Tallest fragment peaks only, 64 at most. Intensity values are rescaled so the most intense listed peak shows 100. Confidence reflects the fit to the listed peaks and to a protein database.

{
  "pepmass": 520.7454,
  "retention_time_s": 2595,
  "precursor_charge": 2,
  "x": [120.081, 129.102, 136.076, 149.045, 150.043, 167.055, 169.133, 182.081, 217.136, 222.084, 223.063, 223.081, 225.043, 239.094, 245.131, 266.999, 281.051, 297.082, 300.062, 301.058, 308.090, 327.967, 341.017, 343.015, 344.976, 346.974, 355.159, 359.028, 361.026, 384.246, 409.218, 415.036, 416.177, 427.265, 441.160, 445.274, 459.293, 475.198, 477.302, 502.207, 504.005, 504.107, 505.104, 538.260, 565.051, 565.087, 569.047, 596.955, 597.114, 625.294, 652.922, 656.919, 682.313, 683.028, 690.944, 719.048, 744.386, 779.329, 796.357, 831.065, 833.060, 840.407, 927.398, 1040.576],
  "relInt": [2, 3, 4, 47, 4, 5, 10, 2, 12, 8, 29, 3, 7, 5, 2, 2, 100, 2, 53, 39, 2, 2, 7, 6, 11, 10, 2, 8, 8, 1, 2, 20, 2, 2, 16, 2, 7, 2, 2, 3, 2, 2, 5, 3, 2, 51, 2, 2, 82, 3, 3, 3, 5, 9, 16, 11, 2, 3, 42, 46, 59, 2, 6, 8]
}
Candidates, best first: {"LMNGSESRF": "fairly high"}
Modified residues: none | Elemental formula: C43H69N13O15S | Error: +0.5 ppm | Cleavages seen: 6 of 8 | From protein: Basigin (BSG, P35613) | Residues: 266-274 | Observed mass: 1039.476 Da | Residues the ladder does not order: S7-F9
Peaks accounted for: y3 at 409.218, y4 at 538.260, y5 at 625.294, y6 at 682.313, y7 at 796.357, y8 at 927.398, b2 at 245.131, y7-17 at 779.329, a2 at 217.136, imm F at 120.081

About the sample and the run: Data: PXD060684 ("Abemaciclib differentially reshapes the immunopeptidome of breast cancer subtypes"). Organism of origin: Homo sapiens. Sample conditions: strain: CAMA-1; material: cell line; health: breast adenocarcinoma (HR+); treatment: abemaciclib. The experiment did not involve protease digestion of the sample. Spectra from LTQ FT.